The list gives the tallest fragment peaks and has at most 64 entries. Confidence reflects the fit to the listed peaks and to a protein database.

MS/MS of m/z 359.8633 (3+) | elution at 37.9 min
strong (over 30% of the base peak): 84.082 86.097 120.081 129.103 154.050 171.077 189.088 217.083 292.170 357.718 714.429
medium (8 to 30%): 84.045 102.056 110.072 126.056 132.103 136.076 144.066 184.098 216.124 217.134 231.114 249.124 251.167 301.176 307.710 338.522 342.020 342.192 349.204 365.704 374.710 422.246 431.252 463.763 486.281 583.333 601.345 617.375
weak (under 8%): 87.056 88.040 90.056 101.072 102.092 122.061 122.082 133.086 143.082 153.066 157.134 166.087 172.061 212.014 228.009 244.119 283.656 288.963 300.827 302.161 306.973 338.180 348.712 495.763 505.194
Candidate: SEFPSRNKL (confidence 0.99)
Modified residues: none
Elemental formula: C47H76N14O15
Theoretical neutral mass: 1076.5615 Da
Error: +6.1 ppm
Explained intensity: 57%
Fragment ions:
mz,ion
132.103,y1
617.375,y5
714.429,y6
357.718,y6²⁺
431.252,y7²⁺
217.083,b2
348.712,y6-H2O²⁺
349.204,y6-NH3²⁺
422.246,y7-H2O²⁺
189.088,a2
486.281,SRNK internal
583.333,PSRNK internal
84.045,imm. E-H2O
84.082,imm. K-NH3
86.097,imm. L/I
87.056,imm. N
102.056,imm. E
120.081,imm. F

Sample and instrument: Taxonomy: Homo sapiens. Conditions of this sample: strain: HAP1; material: cultured cells; extract: HLA class I immunopeptides (W6/32 immunoprecipitation). Peptides analyzed as is, no protease digest. MS/MS on Q Exactive HF, fragmentation by HCD.